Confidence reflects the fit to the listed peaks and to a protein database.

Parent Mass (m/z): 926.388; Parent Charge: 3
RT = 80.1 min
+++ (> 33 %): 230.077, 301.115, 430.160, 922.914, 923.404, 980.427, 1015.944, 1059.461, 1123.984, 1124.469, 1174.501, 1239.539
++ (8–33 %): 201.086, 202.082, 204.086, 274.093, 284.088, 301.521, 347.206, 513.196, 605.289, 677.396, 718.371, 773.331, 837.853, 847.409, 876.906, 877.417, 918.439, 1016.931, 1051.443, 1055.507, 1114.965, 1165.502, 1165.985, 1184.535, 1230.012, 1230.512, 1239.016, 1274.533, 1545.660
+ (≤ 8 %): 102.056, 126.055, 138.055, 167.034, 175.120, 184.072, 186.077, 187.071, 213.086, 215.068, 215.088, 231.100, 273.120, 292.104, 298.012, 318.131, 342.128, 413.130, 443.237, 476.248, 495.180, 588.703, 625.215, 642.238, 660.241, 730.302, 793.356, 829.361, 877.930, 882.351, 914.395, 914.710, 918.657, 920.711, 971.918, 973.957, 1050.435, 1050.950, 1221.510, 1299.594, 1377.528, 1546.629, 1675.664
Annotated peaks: b2 230.077; y19++ 1059.461; b3 301.115; y21++ 1174.501; y17++ 980.427; y18++ 1015.944; y16++ 922.914; b4 430.160; y20++ 1123.984; y22++ 1239.016; y22-NH3++ 1230.512; y21-NH3++ 1165.985; y13++ 773.331; y20-H2O++ 1114.965; y5 605.289; y9 1055.507; y14++ 837.853; y8 918.439; y7 847.409; a2 202.082; b5-H2O 513.196; y23++ 1274.533; y19-NH3++ iso1 1051.443; internal AE 201.086; b3-NH3 284.088; y22-H2O++ 1230.012; y3 347.206; y13 1545.660; y10 1184.535; y6 718.371; y21-H2O++ 1165.502; y19-NH3++ 1050.950; E immonium 102.056; a3 273.120; y4 476.248; y17-NH3++ 971.918; precursor-NH3+++ 920.711; b4-NH3 413.130; y16-NH3++ 914.395; y19-H2O++ 1050.435; b6 660.241; y1 175.120; internal DA 187.071; b6-H2O 642.238; internal TES 318.131
Top hit: NDAETESAN(+0.98)GLESC(+57.02)NEHAEIEEATR
Certainty: 98%
Modifications: deamidation on N9 and carbamidomethylation on C14; Monoisotopic mass: 2776.1366 Da; Cleavages seen: 19 of 24; From protein: SR-related CTD associated factor 11 (SCAF11, A0A8V0YU33); Residues: 458-482; Taxon: Gallus gallus; Neutral mass: 2776.142 Da; Stretches of unproven order: N1-D2, G10-L11, S13-N15, A23-T24

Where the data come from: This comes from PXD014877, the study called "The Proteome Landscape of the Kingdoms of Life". Experimental condition: organism: Gallus gallus; fraction: high-pH fraction 7. Cleaved with trypsin. Spectra were acquired by HCD fragmentation; the instrument was Q Exactive.